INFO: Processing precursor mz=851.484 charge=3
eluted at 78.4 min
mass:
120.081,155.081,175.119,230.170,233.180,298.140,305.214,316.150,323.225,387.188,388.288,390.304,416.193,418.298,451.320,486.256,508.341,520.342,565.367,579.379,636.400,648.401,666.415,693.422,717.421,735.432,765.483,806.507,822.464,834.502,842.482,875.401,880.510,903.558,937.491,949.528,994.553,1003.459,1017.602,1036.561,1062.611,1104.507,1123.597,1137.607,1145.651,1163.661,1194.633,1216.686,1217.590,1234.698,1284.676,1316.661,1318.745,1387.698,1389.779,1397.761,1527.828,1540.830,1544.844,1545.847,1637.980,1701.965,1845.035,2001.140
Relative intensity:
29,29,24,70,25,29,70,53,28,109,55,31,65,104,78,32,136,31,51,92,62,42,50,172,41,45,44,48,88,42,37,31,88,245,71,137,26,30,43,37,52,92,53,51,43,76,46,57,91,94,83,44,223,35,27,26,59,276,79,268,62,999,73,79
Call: K[TMTpro]SQSVDITAPGFNPLGGAGK[TMTpro]
Match confidence: very high
PTMs: a TMTpro tag on K1 and a TMTpro tag on K20 | Explained intensity: 35% | Backbone bonds with an ion: 16 of 19 | Observed mass: 2551.430 Da | Order not fixed by the main ion series: K1-S2, P10-F12
Matched peaks:
451.320 → y1
508.341 → y2
579.379 → y3
636.400 → y4
693.422 → y5
806.507 → y6
903.558 → y7
1017.602 → y8
1318.745 → y11
1389.779 → y12
520.342 → b2
648.401 → b3
735.432 → b4
834.502 → b5
949.528 → b6
1062.611 → b7
1163.661 → b8
1234.698 → b9
717.421 → b4-H2O
1145.651 → b8-H2O
1216.686 → b9-H2O
416.193 → internal-PGFN
120.081 → imm(F)
305.214 → tag ion

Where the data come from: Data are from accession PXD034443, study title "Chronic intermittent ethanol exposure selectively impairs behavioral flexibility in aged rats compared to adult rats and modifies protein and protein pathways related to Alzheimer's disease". The analysed material came from Rattus norvegicus. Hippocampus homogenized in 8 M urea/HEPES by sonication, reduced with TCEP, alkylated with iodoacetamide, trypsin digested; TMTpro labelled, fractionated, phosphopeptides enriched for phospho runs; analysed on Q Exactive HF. Conditions of this sample: material: hippocampus; time: young adult (8 weeks old at start); tmt mix: ethanol gavage and water gavage rats; fraction: 8. The digesting enzyme was trypsin. The experiment used Q Exactive HF as its mass spectrometer.